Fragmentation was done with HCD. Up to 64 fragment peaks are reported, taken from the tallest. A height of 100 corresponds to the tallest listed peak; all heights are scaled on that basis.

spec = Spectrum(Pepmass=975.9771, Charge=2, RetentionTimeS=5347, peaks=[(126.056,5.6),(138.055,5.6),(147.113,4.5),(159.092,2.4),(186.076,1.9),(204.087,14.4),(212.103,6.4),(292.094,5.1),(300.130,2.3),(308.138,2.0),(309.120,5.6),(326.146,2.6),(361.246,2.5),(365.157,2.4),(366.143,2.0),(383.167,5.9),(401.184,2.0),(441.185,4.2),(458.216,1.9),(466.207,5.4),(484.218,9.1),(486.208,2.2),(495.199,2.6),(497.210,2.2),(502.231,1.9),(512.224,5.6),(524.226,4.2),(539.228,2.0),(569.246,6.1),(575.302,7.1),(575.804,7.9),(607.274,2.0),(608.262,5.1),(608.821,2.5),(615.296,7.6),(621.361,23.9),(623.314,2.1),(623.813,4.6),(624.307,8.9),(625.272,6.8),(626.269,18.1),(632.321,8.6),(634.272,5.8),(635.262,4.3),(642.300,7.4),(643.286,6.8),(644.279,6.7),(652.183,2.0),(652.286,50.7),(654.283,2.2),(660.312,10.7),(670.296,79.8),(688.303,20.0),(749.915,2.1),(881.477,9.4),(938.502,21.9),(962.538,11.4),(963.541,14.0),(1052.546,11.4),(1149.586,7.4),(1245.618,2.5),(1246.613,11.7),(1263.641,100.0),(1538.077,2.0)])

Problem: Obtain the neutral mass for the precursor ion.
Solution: 1949.940 Da, which is the difference m/z − 1.00728 multiplied by 2.

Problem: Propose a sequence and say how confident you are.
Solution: HYQMKNPNGPYPYTLK, 0.90

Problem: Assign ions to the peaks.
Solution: 1263.64 y11+, 621.36 y5+, 938.50 y8+, 1246.61 y11-NH3+, 1052.55 y9+, 881.48 y7+, 632.32 y11++, 575.80 y10++ isotope, 1149.59 y10+, 575.30 y10++, 383.17 internal-NPNG, 623.81 y11-NH3++, 147.11 y1+, 326.15 internal-NPN, 361.25 y3+, 1245.62 y11-H2O+, 623.31 y11-H2O++

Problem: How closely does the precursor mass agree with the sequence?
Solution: The expected m/z is 975.9802, making the error -3.2 ppm.

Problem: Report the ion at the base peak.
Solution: Peak m/z 1263.641 -> y11+: the last 11 residues (NPNGPYPYTLK), charge 1+.

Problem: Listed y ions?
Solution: y1, y3, y5, y7, y8, y9, y10 and y11.

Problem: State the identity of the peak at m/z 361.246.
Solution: The peak at m/z 361.246 is assigned to y3+, which represents the last 3 residues (TLK), charge 1+.